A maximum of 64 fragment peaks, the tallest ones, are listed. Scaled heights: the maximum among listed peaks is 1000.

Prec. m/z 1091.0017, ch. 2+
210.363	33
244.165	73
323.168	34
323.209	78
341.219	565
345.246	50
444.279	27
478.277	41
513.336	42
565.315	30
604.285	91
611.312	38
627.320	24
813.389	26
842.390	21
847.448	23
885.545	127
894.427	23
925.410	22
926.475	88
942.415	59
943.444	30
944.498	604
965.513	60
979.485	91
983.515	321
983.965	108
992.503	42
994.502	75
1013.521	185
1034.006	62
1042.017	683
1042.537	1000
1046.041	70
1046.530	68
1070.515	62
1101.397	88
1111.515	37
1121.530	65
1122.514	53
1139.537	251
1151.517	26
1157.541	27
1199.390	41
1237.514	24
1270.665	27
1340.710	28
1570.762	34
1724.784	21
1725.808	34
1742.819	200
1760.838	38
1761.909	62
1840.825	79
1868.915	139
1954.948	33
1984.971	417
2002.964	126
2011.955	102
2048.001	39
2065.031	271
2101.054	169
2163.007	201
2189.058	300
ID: VDLGQNGEEKS[+79.9663]PPNASHPPK (99%)
Mods: phosphorylation on S11
Mass error: -0.5 ppm
Bond coverage: 11 of 19
Source protein: CapZ-interacting protein (RCSD1, Q6JBY9)
Residues: 58-77
Species: Homo sapiens
Neutral mass: 2179.989 Da
Peaks accounted for: y2 = 244.17, y3-18 = 323.21, y3 = 341.22, y4 = 478.28, y5 = 565.32, int. PPNASH = 604.29, b6 = 627.32, b8 = 813.39, y8 = 847.45, y9-18 = 926.48, b9 = 942.42, y9 = 944.50, y18^2+ = 983.97, y10-98 = 1013.52, prec-98^2+ = 1042.02, b10 = 1070.52, y10 = 1111.52, b11-98 = 1139.54, b11 = 1237.51, y12-98 = 1270.67, y15-98 = 1570.76, b17-98 = 1742.82, y18-98 = 1868.92

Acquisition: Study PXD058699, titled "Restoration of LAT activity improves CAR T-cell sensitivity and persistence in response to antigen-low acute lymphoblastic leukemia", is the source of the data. The sample under study is from Homo sapiens. The sample was digested using trypsin. Spectrometer: Q Exactive HF-X. Charge deconvolution was applied to those fragments whose charge was readable.